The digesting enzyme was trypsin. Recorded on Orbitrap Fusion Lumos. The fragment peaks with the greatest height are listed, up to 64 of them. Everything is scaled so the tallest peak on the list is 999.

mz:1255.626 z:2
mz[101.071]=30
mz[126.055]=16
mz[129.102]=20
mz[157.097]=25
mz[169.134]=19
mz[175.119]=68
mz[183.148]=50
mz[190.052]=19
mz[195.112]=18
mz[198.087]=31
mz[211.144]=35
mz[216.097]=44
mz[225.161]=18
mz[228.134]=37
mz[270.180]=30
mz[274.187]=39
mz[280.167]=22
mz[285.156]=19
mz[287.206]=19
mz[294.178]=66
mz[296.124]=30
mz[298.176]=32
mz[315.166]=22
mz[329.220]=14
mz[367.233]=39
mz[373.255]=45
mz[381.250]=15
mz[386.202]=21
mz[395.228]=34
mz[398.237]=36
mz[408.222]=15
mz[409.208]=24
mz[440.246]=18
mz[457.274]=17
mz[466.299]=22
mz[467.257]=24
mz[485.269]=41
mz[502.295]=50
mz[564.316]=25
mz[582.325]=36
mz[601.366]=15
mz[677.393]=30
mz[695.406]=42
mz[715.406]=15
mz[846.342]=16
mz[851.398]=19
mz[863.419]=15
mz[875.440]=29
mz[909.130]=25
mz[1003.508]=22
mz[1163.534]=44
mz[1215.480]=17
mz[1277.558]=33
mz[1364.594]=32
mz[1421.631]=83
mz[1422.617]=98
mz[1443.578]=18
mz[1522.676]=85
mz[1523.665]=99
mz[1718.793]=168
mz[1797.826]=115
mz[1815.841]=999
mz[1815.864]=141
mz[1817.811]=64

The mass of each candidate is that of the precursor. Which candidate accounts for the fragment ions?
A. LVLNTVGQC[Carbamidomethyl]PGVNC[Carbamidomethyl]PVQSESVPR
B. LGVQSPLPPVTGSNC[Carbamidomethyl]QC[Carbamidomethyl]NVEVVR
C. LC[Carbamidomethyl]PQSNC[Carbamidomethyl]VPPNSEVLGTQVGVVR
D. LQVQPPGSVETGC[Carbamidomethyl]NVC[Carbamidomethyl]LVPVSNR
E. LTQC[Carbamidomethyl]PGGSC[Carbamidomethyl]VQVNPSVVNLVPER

Result: B, LGVQSPLPPVTGSNC[Carbamidomethyl]QC[Carbamidomethyl]NVEVVR. Matched b and y ion counts: 1 for A, 20 for B, 3 for C, 1 for D and 1 for E.

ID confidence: 0.99
Ion assignments:
101.071 → imm. Q
129.102 → internal GV-CO
157.097 → internal GV
175.119 → y1
183.148 → internal PL-CO
195.112 → internal PP
198.087 → internal QS-H2O
211.144 → internal PL
216.097 → internal QS
228.134 → internal VQ
270.180 → b3
274.187 → y2
280.167 → internal SPL-H2O
285.156 → internal GVQ
294.178 → internal PPV
298.176 → internal SPL
315.166 → internal VQS
373.255 → y3
395.228 → internal SPLP
398.237 → b4
457.274 → a5
467.257 → b5-H2O
485.269 → b5
502.295 → y4
564.316 → b6-H2O
582.325 → b6
601.366 → y5
677.393 → b7-H2O
695.406 → b7
715.406 → y6
851.398 → y15-NH3²⁺
875.440 → y7
1003.508 → y8
1163.534 → y9
1277.558 → y10
1364.594 → y11
1421.631 → y12
1522.676 → y13
1718.793 → y15
1797.826 → y16-H2O
1815.841 → y16